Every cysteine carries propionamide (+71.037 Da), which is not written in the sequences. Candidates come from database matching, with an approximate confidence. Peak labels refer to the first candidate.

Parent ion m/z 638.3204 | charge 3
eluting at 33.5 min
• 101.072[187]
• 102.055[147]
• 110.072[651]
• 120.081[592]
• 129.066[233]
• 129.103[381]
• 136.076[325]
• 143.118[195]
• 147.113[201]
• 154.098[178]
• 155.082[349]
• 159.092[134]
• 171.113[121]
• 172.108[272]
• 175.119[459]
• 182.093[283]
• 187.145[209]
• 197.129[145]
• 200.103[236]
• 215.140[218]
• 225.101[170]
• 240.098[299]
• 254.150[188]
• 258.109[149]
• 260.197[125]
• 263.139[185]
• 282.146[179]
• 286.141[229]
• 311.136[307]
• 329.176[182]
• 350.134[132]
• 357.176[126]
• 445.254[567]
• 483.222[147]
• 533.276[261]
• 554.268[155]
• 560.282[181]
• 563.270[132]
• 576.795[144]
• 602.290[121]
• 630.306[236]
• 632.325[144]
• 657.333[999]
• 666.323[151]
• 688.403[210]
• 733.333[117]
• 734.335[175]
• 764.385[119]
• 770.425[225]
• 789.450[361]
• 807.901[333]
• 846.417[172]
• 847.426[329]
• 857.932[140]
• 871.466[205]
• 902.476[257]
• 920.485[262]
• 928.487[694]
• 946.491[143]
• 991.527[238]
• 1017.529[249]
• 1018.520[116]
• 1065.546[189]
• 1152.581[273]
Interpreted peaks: 175.12 -> y1 +R; 445.25 -> y4 +AQA; 560.28 -> y5 +D; 657.33 -> y6 +P; 770.43 -> y7 +L; 871.47 -> y8 +T; 928.49 -> y9 +G; 1065.55 -> y10 +H; 533.28 -> y10(2+); 1152.58 -> y11 +S; 576.80 -> y11(2+); 764.39 -> y14(2+) +DFI; 807.90 -> y15(2+) +S; 200.10 -> b2 +QA; 182.09 -> b2-H2O; 282.15 -> b3-NH3; 483.22 -> b5-H2O; 563.27 -> b11-H2O(2+); 101.07 -> a1; 172.11 -> a2; 632.33 -> parent-H2O(3+); 143.12 -> internal AV-CO; 171.11 -> internal AV; 187.15 -> internal TL-CO; 197.13 -> internal TL-H2O; 215.14 -> internal TL; 225.10 -> internal SH; 350.13 -> internal SDF; 110.07 -> imm H; 120.08 -> imm F
Likeliest peptide: QAVSDFISHGTLPDAQAR, 0.99
Elemental formula: C82H129N25O28
Calculated mass: 1911.9439 Da
Precursor mass error: -2.4 ppm
Matched intensity: 55%
Backbone bonds with an ion: 12 of 17
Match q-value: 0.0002

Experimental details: enzyme=trypsin. Data acquired on Q Exactive.